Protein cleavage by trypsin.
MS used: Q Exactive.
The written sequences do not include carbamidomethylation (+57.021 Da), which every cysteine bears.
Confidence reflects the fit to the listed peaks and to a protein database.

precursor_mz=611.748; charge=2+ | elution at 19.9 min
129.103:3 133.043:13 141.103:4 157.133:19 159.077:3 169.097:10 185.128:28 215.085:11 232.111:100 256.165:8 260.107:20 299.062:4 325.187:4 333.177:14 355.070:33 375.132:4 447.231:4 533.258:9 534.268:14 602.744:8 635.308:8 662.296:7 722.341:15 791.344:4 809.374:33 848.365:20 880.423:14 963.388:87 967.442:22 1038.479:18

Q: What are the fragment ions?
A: 333.18 y3 | 533.26 y5 | 662.30 y6 | 791.34 y7 | 848.37 y8 | 963.39 y9 | 260.11 b2 | 375.13 b3 | 129.10 y1-H2O | 133.04 a1 | 232.11 a2 | 602.74 precursor-H2O^2+

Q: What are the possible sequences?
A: CVDGEEAEGEK
Est. probability: 99%

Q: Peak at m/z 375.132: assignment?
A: Assignment for m/z 375.132: b3, i.e. the first 3 residues (CVD), charge 1+.